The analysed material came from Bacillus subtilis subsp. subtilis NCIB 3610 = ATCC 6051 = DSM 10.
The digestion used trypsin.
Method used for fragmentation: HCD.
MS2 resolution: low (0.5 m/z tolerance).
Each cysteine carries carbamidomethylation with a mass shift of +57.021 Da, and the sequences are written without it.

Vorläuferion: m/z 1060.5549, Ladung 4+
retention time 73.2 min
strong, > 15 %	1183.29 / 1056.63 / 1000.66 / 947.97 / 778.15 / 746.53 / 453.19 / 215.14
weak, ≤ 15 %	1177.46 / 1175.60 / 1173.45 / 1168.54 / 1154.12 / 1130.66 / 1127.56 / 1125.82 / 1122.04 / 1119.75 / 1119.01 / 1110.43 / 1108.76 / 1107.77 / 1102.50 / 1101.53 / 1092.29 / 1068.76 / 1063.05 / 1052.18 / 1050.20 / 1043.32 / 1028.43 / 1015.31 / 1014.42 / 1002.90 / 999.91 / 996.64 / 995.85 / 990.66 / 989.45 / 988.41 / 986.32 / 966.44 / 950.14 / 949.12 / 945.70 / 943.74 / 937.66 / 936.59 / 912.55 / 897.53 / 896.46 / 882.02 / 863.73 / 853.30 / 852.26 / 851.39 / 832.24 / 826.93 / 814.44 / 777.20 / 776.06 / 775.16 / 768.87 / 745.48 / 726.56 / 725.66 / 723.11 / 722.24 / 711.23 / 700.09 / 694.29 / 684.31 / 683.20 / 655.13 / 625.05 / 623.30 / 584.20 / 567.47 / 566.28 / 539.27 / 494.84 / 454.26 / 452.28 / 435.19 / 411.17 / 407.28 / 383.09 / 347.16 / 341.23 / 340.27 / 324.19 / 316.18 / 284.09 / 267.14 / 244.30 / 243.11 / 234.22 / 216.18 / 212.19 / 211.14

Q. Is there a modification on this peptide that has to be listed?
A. Negative.

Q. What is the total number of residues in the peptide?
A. Number of residues: 38.

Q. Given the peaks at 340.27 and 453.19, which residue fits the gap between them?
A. Taking the difference yields 112.92, in agreement with leucine or isoleucine (L/I), residue mass 113.08.

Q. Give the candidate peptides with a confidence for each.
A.
1. EIPILQSADSHTTIWVLVHEADMVPAVNALHEVFELSK (0.99)

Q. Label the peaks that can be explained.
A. 215.14 is a2, 234.22 is y2, 243.11 is b2, 340.27 is b3, 347.16 is y3, 453.19 is b4, 454.26 is b4 13C, 494.84 is y8²⁺, 566.28 is b5, 623.30 is y5, 694.29 is b6, 851.39 is y7, 988.41 is y8, 989.45 is y8 13C, 1050.20 is y19²⁺, 1101.53 is y9, 1102.50 is y9 13C, 1119.01 is y20²⁺, 1173.45 is b11-H2O or b32³⁺